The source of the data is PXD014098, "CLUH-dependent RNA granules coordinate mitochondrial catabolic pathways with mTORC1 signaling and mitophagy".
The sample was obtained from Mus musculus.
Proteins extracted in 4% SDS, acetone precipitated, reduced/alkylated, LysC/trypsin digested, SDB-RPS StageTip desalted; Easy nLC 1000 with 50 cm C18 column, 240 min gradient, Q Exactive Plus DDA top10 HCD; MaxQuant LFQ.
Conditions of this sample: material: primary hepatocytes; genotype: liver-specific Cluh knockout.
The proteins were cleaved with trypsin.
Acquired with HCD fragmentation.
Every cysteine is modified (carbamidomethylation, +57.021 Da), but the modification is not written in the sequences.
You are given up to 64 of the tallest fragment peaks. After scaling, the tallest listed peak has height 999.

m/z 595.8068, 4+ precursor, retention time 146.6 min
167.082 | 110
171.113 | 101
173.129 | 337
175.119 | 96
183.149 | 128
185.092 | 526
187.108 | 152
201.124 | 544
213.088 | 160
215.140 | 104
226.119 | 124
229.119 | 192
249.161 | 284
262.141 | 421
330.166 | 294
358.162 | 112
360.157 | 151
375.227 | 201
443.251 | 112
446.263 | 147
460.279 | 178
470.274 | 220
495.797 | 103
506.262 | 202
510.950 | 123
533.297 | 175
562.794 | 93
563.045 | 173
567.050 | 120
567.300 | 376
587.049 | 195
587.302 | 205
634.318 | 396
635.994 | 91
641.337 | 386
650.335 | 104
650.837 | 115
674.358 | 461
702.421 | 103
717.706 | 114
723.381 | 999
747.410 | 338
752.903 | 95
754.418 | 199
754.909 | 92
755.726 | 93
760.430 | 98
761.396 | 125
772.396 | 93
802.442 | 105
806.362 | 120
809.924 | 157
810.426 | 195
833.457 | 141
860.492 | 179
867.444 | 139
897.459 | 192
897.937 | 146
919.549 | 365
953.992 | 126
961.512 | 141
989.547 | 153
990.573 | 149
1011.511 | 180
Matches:
- DPFVFRPERFLTNNNSAIDK	99%
Molecular formula: C107H162N30O32
Error: +0.4 ppm
Intensity explained: 36%
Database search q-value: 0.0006
Neutral mass: 2379.198 Da
Order taken from the database: F5-R6, E8-N13, D19-K20
Assignments:
167.082 | 110 unknown
171.113 | 101 unknown
173.129 | 337 unknown
175.119 | 96 unknown
183.149 | 128 unknown
185.092 | 526 a2+
187.108 | 152 unknown
201.124 | 544 unknown
213.088 | 160 b2+
215.140 | 104 unknown
226.119 | 124 unknown
229.119 | 192 unknown
249.161 | 284 unknown
262.141 | 421 y2+
330.166 | 294 unknown
358.162 | 112 unknown
360.157 | 151 b3+
375.227 | 201 y3+
443.251 | 112 unknown
446.263 | 147 y4+
460.279 | 178 unknown
470.274 | 220 unknown
495.797 | 103 unknown
506.262 | 202 unknown
510.950 | 123 unknown
533.297 | 175 y5+
562.794 | 93 unknown
563.045 | 173 unknown
567.050 | 120 y19++++
567.300 | 376 unknown
587.049 | 195 unknown
587.302 | 205 unknown
634.318 | 396 unknown
635.994 | 91 unknown
641.337 | 386 y16+++
650.335 | 104 unknown
650.837 | 115 unknown
674.358 | 461 y17+++
702.421 | 103 unknown
717.706 | 114 unknown
723.381 | 999 y18+++
747.410 | 338 unknown
752.903 | 95 unknown
754.418 | 199 unknown
754.909 | 92 unknown
755.726 | 93 y19+++
760.430 | 98 unknown
761.396 | 125 y13++
772.396 | 93 unknown
802.442 | 105 unknown
806.362 | 120 unknown
809.924 | 157 y14++
810.426 | 195 b13++
833.457 | 141 unknown
860.492 | 179 unknown
867.444 | 139 b14++
897.459 | 192 unknown
897.937 | 146 unknown
919.549 | 365 unknown
953.992 | 126 unknown
961.512 | 141 y16++
989.547 | 153 unknown
990.573 | 149 unknown
1011.511 | 180 unknown